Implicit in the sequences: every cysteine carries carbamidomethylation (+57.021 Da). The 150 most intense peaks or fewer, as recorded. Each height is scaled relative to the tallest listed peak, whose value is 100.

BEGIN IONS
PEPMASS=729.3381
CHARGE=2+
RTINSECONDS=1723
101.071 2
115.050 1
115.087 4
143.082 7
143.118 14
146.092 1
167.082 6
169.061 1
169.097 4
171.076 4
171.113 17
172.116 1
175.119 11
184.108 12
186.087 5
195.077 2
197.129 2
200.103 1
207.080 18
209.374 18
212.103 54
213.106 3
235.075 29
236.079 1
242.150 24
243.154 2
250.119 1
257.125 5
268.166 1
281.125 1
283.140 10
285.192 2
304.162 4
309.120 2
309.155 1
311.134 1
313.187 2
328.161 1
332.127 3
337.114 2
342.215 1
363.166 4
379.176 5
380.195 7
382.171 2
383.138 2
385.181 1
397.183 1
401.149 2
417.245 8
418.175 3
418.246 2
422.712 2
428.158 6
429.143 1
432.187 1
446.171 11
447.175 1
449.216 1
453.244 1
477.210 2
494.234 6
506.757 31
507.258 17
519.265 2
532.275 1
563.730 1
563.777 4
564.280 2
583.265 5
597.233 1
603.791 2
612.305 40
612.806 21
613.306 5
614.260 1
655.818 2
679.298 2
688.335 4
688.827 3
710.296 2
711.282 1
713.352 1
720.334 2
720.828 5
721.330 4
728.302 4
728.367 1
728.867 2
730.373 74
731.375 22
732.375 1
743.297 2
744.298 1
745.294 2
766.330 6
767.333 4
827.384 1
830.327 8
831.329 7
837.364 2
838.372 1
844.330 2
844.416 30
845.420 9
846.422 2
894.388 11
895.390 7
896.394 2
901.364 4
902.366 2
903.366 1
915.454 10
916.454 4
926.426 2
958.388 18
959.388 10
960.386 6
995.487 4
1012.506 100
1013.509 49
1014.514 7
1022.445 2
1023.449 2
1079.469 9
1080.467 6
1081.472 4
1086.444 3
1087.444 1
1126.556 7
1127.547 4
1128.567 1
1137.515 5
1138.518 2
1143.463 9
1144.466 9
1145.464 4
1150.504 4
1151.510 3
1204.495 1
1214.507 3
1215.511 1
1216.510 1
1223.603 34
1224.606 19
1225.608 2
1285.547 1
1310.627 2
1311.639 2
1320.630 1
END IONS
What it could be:
1. M(+15.99)SPNPANPTDLER: 99%
Modified residues: oxidation on M1; Molecular formula: C59H96N18O23S; Matched intensity: 59%; Source protein: NAD(P)H-quinone oxidoreductase subunit K 1 (ndhK1, P19050); Position in protein: 1-13; Species: Synechocystis sp.
Ions assigned:
| m/z | ion |
|---|---|
| 175.119 | y1 |
| 304.162 | y2 |
| 417.245 | y3 |
| 532.275 | y4 |
| 844.416 | y7 |
| 422.712 | y7(2+) |
| 915.454 | y8 |
| 1012.506 | y9 |
| 506.757 | y9(2+) |
| 1126.556 | y10 |
| 563.777 | y10(2+) |
| 1223.603 | y11 |
| 612.305 | y11(2+) |
| 1310.627 | y12 |
| 655.818 | y12(2+) |
| 235.075 | b2 |
| 332.127 | b3 |
| 446.171 | b4 |
| 614.260 | b6 |
| 713.352 | y6-NH3 |
| 827.384 | y7-NH3 |
| 995.487 | y9-NH3 |
| 603.791 | y11-NH3(2+) |
| 171.076 | b2-CH4SO |
| 382.171 | b4-CH4SO |
| 428.158 | b4-H2O |
| 429.143 | b4-NH3 |
| 597.233 | b6-NH3 |
| 710.296 | b7-H2O |
| 711.282 | b7-NH3 |
| 207.080 | a2 |
| 418.175 | a4 |
| 720.334 | prec-H2O(2+) |
| 720.828 | prec-NH3(2+) |
| 169.097 | internal-PA |
| 184.108 | internal-PN-CO |
| 186.087 | internal-AN |
| 212.103 | internal-PN |
| 283.140 | internal-NPA |
| 309.155 | internal-PNP |
| 380.195 | internal-PNPA |
| 397.183 | internal-NPAN |
| 494.234 | internal-PNPAN |
| 213.106 | internal-PN iso1 |
| 236.079 | b2 iso1 |
| 418.246 | y3 iso1 |
| 447.175 | b4 iso1 |
| 507.258 | y9(2+) iso1 |
| 564.280 | y10(2+) iso1 |
| 612.806 | y11(2+) iso1 |
| 613.306 | y11(2+) iso2 |
| 721.330 | prec-NH3(2+) iso1 |
| 845.420 | y7 iso1 |
| 846.422 | y7 iso2 |
| 916.454 | y8 iso1 |
| 1013.509 | y9 iso1 |
| 1014.514 | y9 iso2 |
| 1224.606 | y11 iso1 |
| 1225.608 | y11 iso2 |
| 1311.639 | y12 iso1 |
Apparently also in the isolation window: GIAAGQGASCGFGM(+15.99)R [z=2] - b2 171.113, b3 242.150, b4 313.187, y3 379.176, y5 583.265, y6 743.297, y7 830.327, y8 901.364, y9 958.388, y10 1086.444, y11 1143.463, y12 1214.507, y13 1285.547

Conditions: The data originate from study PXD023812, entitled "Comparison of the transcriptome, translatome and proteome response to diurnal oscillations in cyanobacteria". Sample organism: Synechocystis sp. PCC 6803 substr. GT-I. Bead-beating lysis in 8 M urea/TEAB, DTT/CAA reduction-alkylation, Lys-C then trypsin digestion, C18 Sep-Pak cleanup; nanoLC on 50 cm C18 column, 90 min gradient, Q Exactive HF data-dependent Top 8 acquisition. Conditions of this sample: strain: PCC 6803 substrain GT-I; material: cells; medium: BG-11; setting: turbidostat photobioreactor, artificial day-night light regime, 7% CO2. enzyme=trypsin. Precursors were fragmented using HCD; instrument: Q Exactive HF.